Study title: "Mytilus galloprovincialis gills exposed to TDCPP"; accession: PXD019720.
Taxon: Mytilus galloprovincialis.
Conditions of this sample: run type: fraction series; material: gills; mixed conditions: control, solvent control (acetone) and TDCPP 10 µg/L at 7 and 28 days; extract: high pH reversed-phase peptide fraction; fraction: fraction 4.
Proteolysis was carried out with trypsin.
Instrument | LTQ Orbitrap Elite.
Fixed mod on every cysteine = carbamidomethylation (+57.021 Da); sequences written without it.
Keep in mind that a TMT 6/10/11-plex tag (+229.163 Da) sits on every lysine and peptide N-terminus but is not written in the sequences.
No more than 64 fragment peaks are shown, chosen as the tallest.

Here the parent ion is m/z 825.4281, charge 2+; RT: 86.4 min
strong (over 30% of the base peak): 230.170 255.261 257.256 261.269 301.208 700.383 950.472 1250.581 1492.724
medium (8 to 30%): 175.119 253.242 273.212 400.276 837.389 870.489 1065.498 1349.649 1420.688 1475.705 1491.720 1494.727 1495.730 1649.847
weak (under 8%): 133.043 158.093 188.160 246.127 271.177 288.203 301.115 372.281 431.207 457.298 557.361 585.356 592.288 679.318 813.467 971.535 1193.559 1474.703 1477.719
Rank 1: AVGQDLGTSGSCLR 0.99
Molecular formula: C64[13C]4H117N20[15N]O24S | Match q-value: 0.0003 | Observed mass: 1648.842 Da
Peaks accounted for:
ion	m/z
y1 +R	175.119
y2 +L	288.203
y5 +GSC	592.288
y6 +S	679.318
y8 +GT	837.389
y9 +L	950.472
y10 +D	1065.498
y11 +Q	1193.559
y12 +G	1250.581
y13 +V	1349.649
b1 +A	301.208
b2 +V	400.276
b3 +G	457.298
b4 +Q	585.356
b5 +D	700.383
b6 +L	813.467
b7 +G	870.489
b8 +T	971.535
y1-NH3	158.093
y2-NH3	271.177
y3-NH3	431.207
a1	273.212
a2	372.281
a4	557.361
p	1649.847
int(GQD)	301.115
imm(C(cam))	133.043
cleaved tag	230.170